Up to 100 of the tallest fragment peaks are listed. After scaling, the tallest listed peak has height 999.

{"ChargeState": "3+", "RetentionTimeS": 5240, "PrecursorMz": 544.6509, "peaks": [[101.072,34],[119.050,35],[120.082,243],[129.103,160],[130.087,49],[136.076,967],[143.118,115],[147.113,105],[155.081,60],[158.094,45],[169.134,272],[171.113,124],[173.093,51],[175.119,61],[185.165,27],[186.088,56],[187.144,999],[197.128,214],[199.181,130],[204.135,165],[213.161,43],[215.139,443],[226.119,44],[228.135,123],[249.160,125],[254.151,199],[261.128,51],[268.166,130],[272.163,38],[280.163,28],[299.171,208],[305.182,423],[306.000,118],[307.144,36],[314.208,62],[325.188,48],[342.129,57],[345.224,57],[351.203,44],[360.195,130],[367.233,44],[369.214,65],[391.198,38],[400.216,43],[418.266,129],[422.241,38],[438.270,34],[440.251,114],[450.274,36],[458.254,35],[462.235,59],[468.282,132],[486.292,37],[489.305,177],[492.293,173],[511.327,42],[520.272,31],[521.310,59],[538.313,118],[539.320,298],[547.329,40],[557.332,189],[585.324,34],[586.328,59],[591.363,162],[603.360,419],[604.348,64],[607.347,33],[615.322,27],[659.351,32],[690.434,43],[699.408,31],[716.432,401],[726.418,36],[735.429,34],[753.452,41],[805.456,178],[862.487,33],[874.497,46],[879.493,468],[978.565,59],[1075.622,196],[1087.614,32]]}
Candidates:
#1 TLVATAPVYLNALTGK [0.99]
Calculated monoisotopic mass: 1630.9294 Da
Error: +0.9 ppm
Intensity explained: 69%
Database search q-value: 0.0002
Protein: Protein translocase subunit SecA 1 (secA1, Q18CN0)
Protein positions: 107-122
Protein's organism: Clostridioides difficile
Precursor neutral mass: 1630.931 Da
Order taken from the database: T1-L2, A4-T5, L10-N11
Labelled peaks:
mz,ion
147.113,y1
204.135,y2
305.182,y3
418.266,y4
489.305,y5
716.432,y7
879.493,y8
440.251,y8^2+
978.565,y9
1075.622,y10
538.313,y10^2+
215.139,b2
314.208,b3
486.292,b5
557.332,b6
753.452,b8
129.103,y1-18
130.087,y1-17
699.408,y7-17
197.128,b2-18
367.233,b4-18
468.282,b5-18
539.320,b6-18
187.144,a2
143.118,int. VA-28
155.081,int. AT-18
158.094,int. NA-28
171.113,int. VA
173.093,int. AT
185.165,int. LV-28
186.088,int. NA
213.161,int. LV
228.135,int. LN
254.151,int. VAT-18
268.166,int. APV
272.163,int. VAT
299.171,int. LNA
369.214,int. TAPV
391.198,int. YLN
462.235,int. YLNA
136.076,immonium Y
Probably mixed in: LM(ox)VENPEDVVFGLR [z=3] - y1 175.119, b2 261.128, y3 345.224, b3 360.195, y4 492.293, y5 591.363, y6 690.434, y7 805.456

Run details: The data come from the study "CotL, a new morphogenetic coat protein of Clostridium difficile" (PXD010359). The sample under study is from Clostridioides difficile 630. Experimental condition: strain: 630; material: spores; extract: total spore proteins, urea 8 M. The proteins had been digested by trypsin. MS2 spectra: HCD, acquired on Q Exactive HF.